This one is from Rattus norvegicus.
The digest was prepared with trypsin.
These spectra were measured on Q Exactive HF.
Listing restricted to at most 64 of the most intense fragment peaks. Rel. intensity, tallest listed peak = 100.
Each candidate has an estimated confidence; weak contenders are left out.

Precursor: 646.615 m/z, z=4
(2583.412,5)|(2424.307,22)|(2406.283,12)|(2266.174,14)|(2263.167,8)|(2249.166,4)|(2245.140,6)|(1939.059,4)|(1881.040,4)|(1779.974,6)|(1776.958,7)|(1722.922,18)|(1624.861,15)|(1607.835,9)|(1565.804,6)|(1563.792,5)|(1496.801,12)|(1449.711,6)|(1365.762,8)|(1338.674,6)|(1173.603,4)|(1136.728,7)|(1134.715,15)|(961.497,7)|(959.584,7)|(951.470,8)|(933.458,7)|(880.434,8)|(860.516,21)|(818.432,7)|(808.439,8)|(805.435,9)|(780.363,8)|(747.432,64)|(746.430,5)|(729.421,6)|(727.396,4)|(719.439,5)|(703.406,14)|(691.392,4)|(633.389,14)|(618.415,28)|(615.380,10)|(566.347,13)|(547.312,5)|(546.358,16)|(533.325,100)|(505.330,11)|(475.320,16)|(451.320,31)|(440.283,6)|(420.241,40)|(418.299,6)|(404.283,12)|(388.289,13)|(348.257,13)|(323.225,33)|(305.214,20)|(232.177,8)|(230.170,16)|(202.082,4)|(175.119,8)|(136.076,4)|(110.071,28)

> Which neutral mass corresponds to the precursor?
Taking the proton mass 1.00728 off the m/z and then multiplying by 4 gives 2582.431 Da.

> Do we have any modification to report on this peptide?
Affirmative: a TMTpro tag on the N-terminus, a TMTpro tag on K10 and a TMTpro tag on K15.

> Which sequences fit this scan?
[+304.2071]-VAASNIVQMK[+304.2071]DDHDK[+304.2071], probability 0.99

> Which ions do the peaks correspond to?
b5 (747.43), y1 (451.32), immonium H (110.07), b6 (860.52), cleaved tag (305.21), b2 (475.32), b3 (546.36), y8 (1624.86), b4 (633.39), y3 (703.41), y2 (566.35), y7 (1496.80), b1 (404.28), b4-H2O (615.38), y8-NH3 (1607.84), y6 (1365.76), y5 (933.46), b7 (959.58), y4 (818.43), b5-H2O (729.42), a5 (719.44), y14+++ (727.40), b12 (1881.04)

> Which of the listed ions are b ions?
b1, b2, b3, b4, b5, b6, b7 and b12.

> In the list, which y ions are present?
y1, y2, y3, y4, y5, y6, y7, y8 and y14.

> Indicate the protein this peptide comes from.
Proteasome subunit beta type-2 (Psmb2, P40307), residues 20 to 34.